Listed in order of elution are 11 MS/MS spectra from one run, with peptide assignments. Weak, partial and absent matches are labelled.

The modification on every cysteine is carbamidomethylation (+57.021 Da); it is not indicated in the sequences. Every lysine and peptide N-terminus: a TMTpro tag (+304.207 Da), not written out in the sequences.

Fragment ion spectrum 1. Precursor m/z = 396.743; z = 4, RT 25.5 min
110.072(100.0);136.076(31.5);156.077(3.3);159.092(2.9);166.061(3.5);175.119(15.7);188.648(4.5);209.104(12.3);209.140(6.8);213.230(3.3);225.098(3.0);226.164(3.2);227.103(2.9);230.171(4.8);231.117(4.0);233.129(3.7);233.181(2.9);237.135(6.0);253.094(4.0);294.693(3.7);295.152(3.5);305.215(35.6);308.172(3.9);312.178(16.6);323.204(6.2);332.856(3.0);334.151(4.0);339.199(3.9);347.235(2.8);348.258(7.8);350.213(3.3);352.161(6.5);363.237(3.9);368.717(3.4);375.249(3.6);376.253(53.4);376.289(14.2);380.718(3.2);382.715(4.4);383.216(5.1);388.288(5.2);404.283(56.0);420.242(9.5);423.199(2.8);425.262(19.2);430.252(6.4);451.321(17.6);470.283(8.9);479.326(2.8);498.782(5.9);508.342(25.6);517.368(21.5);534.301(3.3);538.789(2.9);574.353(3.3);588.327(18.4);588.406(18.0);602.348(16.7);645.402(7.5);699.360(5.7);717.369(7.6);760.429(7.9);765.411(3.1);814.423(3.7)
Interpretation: VIAHVDHGK
Chance of being right: 0.70
Alternative assignments: VLAHVDHGK, 0.30
The sequence fits with Ile and with Leu.
Neutral mass: 1582.943 Da
Peak labels for the leading candidate: imm H (110.072), b1+ (404.283), whole tag (305.215), y2+ (508.342), b2+ (517.368), b3+ (588.406), y1+ (451.321), a1+ (376.289), internal AH (209.104), b6++ (470.283), y4+ (760.429), y3+ (645.402), internal HV-CO (209.140), internal HVD (352.161), y5++ (430.252), y3++ (323.204), internal HV (237.135), y6++ (498.782), internal DH (253.094), b4++ (363.237), internal AHV (308.172), y7++ (534.301), y4++ (380.718), y1++ (226.164), y6+++ (332.856), internal DH-CO (225.098), internal AHVD (423.199)

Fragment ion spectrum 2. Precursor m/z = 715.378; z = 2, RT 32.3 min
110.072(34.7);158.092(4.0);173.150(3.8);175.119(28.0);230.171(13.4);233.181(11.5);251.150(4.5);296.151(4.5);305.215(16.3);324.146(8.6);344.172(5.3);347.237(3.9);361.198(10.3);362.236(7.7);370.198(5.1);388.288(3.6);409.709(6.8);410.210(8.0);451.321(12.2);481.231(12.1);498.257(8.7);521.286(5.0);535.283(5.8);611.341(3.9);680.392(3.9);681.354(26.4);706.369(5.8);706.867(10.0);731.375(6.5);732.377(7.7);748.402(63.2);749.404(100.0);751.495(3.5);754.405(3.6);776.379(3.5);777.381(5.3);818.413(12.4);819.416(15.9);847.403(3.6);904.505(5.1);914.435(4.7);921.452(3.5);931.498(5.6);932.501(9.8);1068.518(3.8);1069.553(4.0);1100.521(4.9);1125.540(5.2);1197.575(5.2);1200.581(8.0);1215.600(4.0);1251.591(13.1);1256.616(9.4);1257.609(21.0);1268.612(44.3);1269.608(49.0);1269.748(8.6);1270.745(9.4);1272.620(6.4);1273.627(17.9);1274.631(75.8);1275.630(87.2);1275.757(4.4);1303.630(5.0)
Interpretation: GFGDHIHWR at M+1
Chance of being right: 0.99
Monoisotopic mass: 1427.7383 Da
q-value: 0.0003
Protein's organism: Homo sapiens
Neutral mass: 1428.741 Da (M+1 peak)
Peak labels: y5+ 13C (749.404), y5+ (748.402), imm H (110.072), y1+ (175.119), b4+ (681.354), whole tag (305.215), b5+ 13C (819.416), b5+ (818.413), y3-NH3+ (481.231), y2+ (361.198), prec-NH3++ 13C (706.867), b6+ 13C (932.501), y3+ (498.257), b5++ 13C (410.210), b1+ (362.236), y5-NH3+ 13C (732.377), b5++ (409.709), y5-NH3+ (731.375), prec-NH3++ (706.369), b6+ (931.498), y2-NH3+ (344.172), y1-NH3+ (158.092), y4+ (611.341)

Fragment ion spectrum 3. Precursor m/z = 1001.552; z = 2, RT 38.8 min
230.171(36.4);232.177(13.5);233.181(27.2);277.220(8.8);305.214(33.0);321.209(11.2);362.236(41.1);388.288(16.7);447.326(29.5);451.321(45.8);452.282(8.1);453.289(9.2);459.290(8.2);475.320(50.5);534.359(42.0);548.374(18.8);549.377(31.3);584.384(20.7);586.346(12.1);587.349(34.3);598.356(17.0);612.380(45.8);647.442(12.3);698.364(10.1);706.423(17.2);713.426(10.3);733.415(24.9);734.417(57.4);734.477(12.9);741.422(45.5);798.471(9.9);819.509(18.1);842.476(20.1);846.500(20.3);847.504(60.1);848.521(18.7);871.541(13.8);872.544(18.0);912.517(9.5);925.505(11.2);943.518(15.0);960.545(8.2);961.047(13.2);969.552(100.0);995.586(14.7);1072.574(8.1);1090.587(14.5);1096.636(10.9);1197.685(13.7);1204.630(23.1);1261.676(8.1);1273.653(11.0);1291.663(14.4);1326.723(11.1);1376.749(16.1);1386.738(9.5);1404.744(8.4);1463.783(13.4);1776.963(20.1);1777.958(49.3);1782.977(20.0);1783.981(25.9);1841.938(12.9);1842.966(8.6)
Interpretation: GIHETTFNSIM(+15.99)K
Chance of being right: 0.99
Monoisotopic mass: 2001.0850 Da
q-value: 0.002
Neutral mass: 2001.089 Da
Peak labels: prec-CH4SO++ (969.552), b2+ (475.320), y1+ (451.321), b3+ (612.380), b4+ (741.422), y2-CH4SO+ (534.359), b1+ (362.236), whole tag (305.214), a2+ (447.326), b8+ (1204.630), a3+ (584.384), b5+ (842.476), y5-CH4SO+ (848.521), y2+ (598.356), a10+ (1376.749), b6+ (943.518), y6-CH4SO+ (995.586), b7+ (1090.587), b9+ (1291.663), y8-CH4SO+ (1197.685), y10-CH4SO+ (1463.783), y4-CH4SO+ (734.477), y3-CH4SO+ (647.442), b6-H2O+ (925.505), y9-CH4SO+ (1326.723), b9-H2O+ (1273.653), y7-CH4SO+ (1096.636), a4+ (713.426), y4+ (798.471), b10-H2O+ (1386.738), y5+ (912.517), b10+ (1404.744), b7-H2O+ (1072.574), y8+ (1261.676)

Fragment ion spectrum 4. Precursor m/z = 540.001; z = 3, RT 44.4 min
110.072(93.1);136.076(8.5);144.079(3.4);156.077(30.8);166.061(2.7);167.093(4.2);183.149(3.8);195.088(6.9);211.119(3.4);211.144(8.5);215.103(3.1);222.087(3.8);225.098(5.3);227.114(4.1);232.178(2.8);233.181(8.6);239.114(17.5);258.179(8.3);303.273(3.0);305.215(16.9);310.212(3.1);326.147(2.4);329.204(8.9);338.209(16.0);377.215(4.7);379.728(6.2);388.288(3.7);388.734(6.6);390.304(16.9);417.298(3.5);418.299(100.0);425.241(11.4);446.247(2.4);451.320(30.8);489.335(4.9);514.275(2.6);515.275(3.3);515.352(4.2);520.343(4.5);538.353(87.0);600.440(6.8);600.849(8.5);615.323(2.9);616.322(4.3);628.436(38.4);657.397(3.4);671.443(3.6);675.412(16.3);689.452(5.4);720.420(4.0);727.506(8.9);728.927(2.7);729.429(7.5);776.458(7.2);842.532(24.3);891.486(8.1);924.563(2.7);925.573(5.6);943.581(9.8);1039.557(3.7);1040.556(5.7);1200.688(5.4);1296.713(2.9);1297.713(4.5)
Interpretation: LPLVDTHSK
Chance of being right: 0.99
Monoisotopic mass: 1616.9747 Da
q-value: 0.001
Protein's organism: Homo sapiens
Neutral mass: 1616.981 Da
Peak labels: b1+ (418.299), imm H (110.072), y2+ (538.353), b3+ (628.436), y1+ (451.320), b5+ (842.532), internal TH (239.114), whole tag (305.215), a1+ (390.304), y3+ (675.412), y3++ (338.209), internal PLVD (425.241), b6+ (943.581), y3-H2O++ (329.204), b4+ (727.506), y8++ (600.849), internal PL (211.144), y5+ (891.486), y4+ (776.458), a3+ (600.440), y4++ (388.734), y4-H2O++ (379.728), b6-H2O+ (925.573), y8+ (1200.688), internal HS (225.098), y2-H2O+ (520.343), b2+ (515.352), internal PL-CO (183.149), y3-H2O+ (657.397), internal TH-CO (211.119), internal VD (215.103), internal PLV (310.212), internal THS (326.147), y5++ (446.247)

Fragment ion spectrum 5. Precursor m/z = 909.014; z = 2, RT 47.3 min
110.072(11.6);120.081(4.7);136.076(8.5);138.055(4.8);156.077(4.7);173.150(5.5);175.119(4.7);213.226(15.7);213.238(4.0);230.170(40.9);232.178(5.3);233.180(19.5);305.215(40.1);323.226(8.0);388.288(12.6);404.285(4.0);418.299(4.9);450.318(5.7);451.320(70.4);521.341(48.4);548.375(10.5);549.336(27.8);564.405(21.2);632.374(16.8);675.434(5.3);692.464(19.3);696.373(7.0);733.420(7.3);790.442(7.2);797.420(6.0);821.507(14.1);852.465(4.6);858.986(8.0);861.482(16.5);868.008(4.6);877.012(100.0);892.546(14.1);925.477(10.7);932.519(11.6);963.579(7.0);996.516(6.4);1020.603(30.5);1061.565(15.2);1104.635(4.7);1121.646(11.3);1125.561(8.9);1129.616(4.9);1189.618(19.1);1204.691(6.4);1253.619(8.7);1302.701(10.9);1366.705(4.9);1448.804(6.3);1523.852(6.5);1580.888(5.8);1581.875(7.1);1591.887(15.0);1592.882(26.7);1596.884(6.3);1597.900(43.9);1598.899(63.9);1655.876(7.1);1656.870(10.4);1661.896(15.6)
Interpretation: PFM(+15.99)TGAAEQIK
Chance of being right: 0.99
Monoisotopic mass: 1816.0050 Da
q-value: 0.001
Neutral mass: 1816.013 Da
Peak labels: prec-CH4SO++ (877.012), y1+ (451.320), a2+ (521.341), whole tag (305.215), y7+ (1020.603), b2+ (549.336), y2+ (564.405), y3+ (692.464), b9-CH4SO+ (1189.618), b3-CH4SO+ (632.374), b6-CH4SO+ (861.482), b8-CH4SO+ (1061.565), y5+ (892.546), y4+ (821.507), b7-CH4SO+ (932.519), y8+ (1121.646), b10-CH4SO+ (1302.701), b6+ (925.477), b8+ (1125.561), b9+ (1253.619), b4-CH4SO+ (733.420), b5-CH4SO+ (790.442), b3+ (696.373), y6+ (963.579), b7+ (996.516), y9-CH4SO+ (1204.691), b4+ (797.420), y3-NH3+ (675.434), b10+ (1366.705), imm F (120.081)

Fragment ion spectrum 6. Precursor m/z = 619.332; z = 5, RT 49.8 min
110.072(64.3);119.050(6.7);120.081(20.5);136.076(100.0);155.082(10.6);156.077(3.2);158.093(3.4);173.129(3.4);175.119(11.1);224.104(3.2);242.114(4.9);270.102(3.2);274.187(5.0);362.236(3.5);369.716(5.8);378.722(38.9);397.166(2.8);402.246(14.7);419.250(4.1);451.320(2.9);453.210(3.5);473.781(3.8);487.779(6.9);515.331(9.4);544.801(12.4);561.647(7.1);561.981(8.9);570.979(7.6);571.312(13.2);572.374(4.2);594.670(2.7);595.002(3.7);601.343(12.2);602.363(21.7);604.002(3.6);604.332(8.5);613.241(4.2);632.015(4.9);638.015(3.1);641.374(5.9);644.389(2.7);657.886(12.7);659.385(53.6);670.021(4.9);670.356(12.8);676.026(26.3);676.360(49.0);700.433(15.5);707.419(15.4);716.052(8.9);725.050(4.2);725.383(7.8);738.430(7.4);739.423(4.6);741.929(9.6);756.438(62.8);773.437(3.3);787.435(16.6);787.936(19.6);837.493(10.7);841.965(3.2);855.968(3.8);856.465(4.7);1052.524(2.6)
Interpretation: GPLQHHNLLVCHVTDFYPGSIQVR at M+1
Chance of being right: 0.99
Monoisotopic mass: 3090.6146 Da
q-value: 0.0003
Protein's organism: Homo sapiens
Neutral mass: 3091.624 Da (M+1 peak)
Peak labels: imm Y (136.076), imm H (110.072), y7+ (756.438), y6+ (659.385), b15+++ 13C (676.360), y7++ (378.722), b15+++ (676.026), y5+ (602.363), imm F (120.081), b11++ 13C (787.936), b11++ (787.435), b4+ (700.433), b10++ (707.419), y3+ (402.246), b12+++ 13C (571.312), b9++ (657.886), b7++ (544.801), b8++ (601.343), y1+ (175.119), b5+ (837.493), internal PG (155.082), y4+ (515.331), b13+++ 13C (604.332), b16+++ 13C (725.383), b12+++ (570.979), y7-H2O+ (738.430), b6++ (487.779), y6-H2O+ (641.374), y7-H2O++ (369.716), y2+ (274.187), internal PGS (242.114), b12++ 13C (856.465), b3+ (572.374), b16+++ (725.050), b5++ (419.250), b12++ (855.968), b13+++ (604.002), b1+ (362.236), internal HVTD (453.210), y1-NH3+ (158.093), internal PGS-H2O (224.104), internal VCH (397.166)

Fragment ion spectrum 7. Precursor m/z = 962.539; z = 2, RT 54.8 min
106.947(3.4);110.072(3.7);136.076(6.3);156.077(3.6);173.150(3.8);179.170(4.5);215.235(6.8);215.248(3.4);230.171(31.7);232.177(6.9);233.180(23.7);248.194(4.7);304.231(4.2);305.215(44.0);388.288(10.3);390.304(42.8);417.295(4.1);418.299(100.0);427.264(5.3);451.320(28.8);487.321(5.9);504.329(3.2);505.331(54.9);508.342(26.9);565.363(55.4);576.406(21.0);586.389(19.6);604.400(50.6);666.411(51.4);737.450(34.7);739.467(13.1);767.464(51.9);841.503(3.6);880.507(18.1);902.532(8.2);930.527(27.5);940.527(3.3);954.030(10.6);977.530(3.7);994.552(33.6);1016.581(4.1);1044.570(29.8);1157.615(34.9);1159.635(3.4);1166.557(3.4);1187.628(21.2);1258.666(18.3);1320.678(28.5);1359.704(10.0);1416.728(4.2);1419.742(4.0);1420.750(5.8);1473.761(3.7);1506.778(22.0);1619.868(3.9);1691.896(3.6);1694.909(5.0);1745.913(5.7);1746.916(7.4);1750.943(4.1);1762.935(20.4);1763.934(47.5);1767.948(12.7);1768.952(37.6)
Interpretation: ISVYYNE(+14.02)ATGGK
Chance of being right: 0.90
Monoisotopic mass: 1923.0599 Da
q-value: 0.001
Protein's organism: Homo sapiens
Neutral mass: 1923.063 Da
Peak labels: b1+ (418.299), y3+ (565.363), b2+ (505.331), b4+ (767.464), y4+ (666.411), b3+ (604.400), whole tag (305.215), a1+ (390.304), y8+ (1157.615), y5+ (737.450), y7+ (994.552), b6+ (1044.570), y1+ (451.320), y9+ (1320.678), b5+ (930.527), y2+ (508.342), y11+ (1506.778), b7+ (1187.628), a3+ (576.406), b3-H2O+ (586.389), b8+ (1258.666), y6+ (880.507), a4+ (739.467), prec-NH3++ (954.030), b9+ (1359.704), a5+ (902.532), imm Y (136.076), b2-H2O+ (487.321), y10+ 13C (1420.750), b10+ (1416.728), a6+ (1016.581), y10+ (1419.742), y7-NH3+ (977.530), b11+ (1473.761), a7+ (1159.635)

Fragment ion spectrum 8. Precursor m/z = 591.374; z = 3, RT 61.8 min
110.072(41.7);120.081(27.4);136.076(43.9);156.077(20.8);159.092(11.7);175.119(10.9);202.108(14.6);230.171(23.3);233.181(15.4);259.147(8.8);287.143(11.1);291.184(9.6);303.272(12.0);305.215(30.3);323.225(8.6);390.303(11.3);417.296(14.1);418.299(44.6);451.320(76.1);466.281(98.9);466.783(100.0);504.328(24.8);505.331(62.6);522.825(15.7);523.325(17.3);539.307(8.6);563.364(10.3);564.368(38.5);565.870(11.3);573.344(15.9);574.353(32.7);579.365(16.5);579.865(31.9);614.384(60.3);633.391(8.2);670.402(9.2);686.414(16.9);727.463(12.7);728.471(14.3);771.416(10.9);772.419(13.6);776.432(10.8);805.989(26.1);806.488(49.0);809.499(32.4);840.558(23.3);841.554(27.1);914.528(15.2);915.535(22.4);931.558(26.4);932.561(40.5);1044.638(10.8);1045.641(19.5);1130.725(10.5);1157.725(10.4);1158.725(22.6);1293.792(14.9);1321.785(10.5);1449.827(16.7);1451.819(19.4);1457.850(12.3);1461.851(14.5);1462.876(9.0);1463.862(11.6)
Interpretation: RELLDLLYK at M+1
Chance of being right: 0.95
Monoisotopic mass: 1770.0901 Da
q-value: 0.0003
Protein's organism: Homo sapiens
Neutral mass: 1771.100 Da (M+1 peak)
Peak labels: b5++ 13C (466.783), b5++ (466.281), y1+ (451.320), y2+ (614.384), imm Y (136.076), b5+ 13C (932.561), b7++ 13C (579.865), whole tag (305.215), y4+ 13C (841.554), b5+ (931.558), y4+ (840.558), b7+ 13C (1158.725), b5-NH3+ 13C (915.535), b6+ 13C (1045.641), b6++ 13C (523.325), b3-NH3+ (686.414), b7++ (579.365), b6++ (522.825), b5-NH3+ (914.528), y3+ 13C (728.471), y3+ (727.463), b6+ (1044.638), b7+ (1157.725)

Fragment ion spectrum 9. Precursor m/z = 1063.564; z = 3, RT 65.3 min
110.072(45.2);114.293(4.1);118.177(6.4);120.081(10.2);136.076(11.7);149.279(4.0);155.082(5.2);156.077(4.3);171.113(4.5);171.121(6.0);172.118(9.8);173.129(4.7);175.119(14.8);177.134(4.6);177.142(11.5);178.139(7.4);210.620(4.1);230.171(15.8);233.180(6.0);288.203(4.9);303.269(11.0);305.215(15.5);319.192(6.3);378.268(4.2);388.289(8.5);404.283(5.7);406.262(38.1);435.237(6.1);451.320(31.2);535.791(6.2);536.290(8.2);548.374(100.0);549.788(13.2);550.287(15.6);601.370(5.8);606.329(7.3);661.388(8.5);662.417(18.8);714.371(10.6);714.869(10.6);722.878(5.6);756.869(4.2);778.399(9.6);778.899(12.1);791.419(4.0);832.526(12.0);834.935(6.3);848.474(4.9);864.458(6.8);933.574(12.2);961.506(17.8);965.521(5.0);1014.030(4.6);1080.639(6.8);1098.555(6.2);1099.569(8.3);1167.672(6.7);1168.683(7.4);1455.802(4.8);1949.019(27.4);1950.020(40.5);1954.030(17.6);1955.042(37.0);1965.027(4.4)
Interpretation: TPGTWNHITDQIGM(+15.99)FSFTGLNPK at M+2
Chance of being right: 0.99
Monoisotopic mass: 3185.6465 Da
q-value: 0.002
Protein's organism: Homo sapiens
Neutral mass: 3187.670 Da (M+2 peak)
Peak labels: y2+ (548.374), imm H (110.072), b1+ (406.262), y1+ (451.320), y3+ (662.417), b6+ (961.506), b7++ 13C (550.287), whole tag (305.215), b7++ (549.788), y6+ (933.574), b11++ 13C (778.899), y5+ (832.526), b10++ 13C (714.869), b10++ (714.371), imm F (120.081), b11++ (778.399), b4+ (661.388), y8+ 13C (1168.683), b8++ (606.329), y7+ (1080.639), y8+ (1167.672), b12++ (834.935), b7+ (1098.555), y10-NH3++ (722.878), internal PG (155.082), internal IG (171.113), a1+ (378.268)

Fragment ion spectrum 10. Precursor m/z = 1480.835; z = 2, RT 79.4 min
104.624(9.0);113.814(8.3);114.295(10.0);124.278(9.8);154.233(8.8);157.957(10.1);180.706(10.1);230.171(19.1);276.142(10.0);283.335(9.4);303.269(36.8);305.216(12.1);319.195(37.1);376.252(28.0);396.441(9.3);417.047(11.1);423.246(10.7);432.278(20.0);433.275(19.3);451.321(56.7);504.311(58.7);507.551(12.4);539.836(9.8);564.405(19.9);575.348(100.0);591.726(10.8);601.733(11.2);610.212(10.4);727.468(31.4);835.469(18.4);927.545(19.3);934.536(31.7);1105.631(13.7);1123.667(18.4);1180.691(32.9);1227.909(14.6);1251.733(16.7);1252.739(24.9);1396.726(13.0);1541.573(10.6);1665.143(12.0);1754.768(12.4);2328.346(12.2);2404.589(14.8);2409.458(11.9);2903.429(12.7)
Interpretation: AGAAPYVQAFDSLLAGPVAEYLK at M+1
Chance of being right: 0.95
Monoisotopic mass: 2958.6352 Da
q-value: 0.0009
Protein's organism: Homo sapiens
Neutral mass: 2959.655 Da (M+1 peak)
Peak labels: b4+ (575.348), b3+ (504.311), y1+ (451.321), y8+ (1180.691), b7+ (934.536), y3+ (727.468), b1+ (376.252), y9+ 13C (1252.739), y2+ (564.405), b2+ (433.275), y5+ (927.545), b6+ (835.469), y7+ (1123.667), y9+ (1251.733), whole tag (305.216)

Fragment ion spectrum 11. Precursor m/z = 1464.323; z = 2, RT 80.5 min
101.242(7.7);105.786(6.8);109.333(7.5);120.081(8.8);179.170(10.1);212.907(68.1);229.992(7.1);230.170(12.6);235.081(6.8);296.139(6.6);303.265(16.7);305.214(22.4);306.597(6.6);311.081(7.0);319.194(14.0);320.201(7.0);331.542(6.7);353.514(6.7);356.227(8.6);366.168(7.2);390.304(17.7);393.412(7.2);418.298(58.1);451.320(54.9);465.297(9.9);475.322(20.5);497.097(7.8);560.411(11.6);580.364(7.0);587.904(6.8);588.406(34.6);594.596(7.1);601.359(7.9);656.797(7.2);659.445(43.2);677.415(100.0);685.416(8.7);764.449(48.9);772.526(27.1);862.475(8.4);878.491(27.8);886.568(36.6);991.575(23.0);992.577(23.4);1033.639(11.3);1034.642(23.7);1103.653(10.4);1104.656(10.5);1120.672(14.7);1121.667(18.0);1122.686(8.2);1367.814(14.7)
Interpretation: LGLALNFSVFYYEILNSPEK at M+2
Chance of being right: 0.99
Monoisotopic mass: 2924.6185 Da
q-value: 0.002
Neutral mass: 2926.631 Da (M+2 peak)
Peak labels: y3+ (677.415), b1+ (418.298), y1+ (451.320), y4+ (764.449), b4+ (659.445), b6+ (886.568), b3+ (588.406), y5+ (878.491), b5+ (772.526), b7+ 13C (1034.642), y6+ 13C (992.577), y6+ (991.575), whole tag (305.214), b2+ (475.322), b8+ 13C (1121.667), a1+ (390.304), b8+ (1120.672), a3+ (560.411), b7+ (1033.639), y7+ (1104.656), b8-NH3+ (1103.653), imm F (120.081), y2+ (580.364)

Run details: Organism: Homo sapiens. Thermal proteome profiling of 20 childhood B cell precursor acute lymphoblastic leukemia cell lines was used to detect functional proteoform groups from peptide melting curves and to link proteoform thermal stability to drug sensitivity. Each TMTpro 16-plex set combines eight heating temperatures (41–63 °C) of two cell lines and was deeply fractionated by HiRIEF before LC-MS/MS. Sample conditions: material: cells; health: childhood B cell precursor acute lymphoblastic leukemia; extract: soluble protein after heat treatment; fraction: 55. The sample was digested using trypsin. Acquired on Q Exactive HF with HCD.